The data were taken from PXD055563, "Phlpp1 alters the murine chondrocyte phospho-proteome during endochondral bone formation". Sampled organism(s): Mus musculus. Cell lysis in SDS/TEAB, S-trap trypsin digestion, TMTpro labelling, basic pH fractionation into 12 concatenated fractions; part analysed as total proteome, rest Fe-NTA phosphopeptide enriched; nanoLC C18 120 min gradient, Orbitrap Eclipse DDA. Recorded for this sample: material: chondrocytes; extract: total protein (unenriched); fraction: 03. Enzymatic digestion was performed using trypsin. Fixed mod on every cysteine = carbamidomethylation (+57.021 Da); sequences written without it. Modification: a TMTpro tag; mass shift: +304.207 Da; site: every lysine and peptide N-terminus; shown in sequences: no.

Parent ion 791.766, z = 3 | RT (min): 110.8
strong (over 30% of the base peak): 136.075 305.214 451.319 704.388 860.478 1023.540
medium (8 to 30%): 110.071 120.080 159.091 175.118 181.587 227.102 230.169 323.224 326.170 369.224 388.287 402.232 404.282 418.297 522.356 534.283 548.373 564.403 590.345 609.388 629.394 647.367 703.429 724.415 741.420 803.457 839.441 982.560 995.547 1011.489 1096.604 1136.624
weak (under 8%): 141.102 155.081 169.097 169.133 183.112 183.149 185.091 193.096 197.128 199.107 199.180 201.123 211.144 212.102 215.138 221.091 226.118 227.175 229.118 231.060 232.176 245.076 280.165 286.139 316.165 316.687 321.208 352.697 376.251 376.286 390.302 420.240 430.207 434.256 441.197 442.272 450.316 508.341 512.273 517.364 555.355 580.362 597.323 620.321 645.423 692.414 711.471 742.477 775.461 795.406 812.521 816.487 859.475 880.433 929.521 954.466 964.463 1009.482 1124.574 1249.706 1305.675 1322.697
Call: NDLGVGYLLLGDN(deam)DSAK, 99%
Mods: deamidation on N13 | Monoisotopic mass: 2372.2721 Da | Share of listed intensity explained: 51% | Protein: Aspartyl/asparaginyl beta-hydroxylase (Asph, Q8BSY0) | Location: 441-457 | Protein's organism: Mus musculus
Assigned peaks: 860.478 b6; 451.319 y1; 136.075 imm(Y); 704.388 b4; 1023.540 b7; 305.214 whole tag; 803.457 b5; 1136.624 b8; 522.356 y2; 609.388 y3; 1011.489 y7; 647.367 b3; 534.283 b2; 839.441 y5; 995.547 a7; 724.415 y4; 193.096 int(GY-CO); 775.461 a5; 954.466 y6; 201.123 int(DL-CO); 199.180 int(LL-CO); 229.118 int(DL); 1124.574 y8; 221.091 int(GY); 227.175 int(LL); 1249.706 b9; 231.060 int(DN(deam)); 286.139 int(DLG)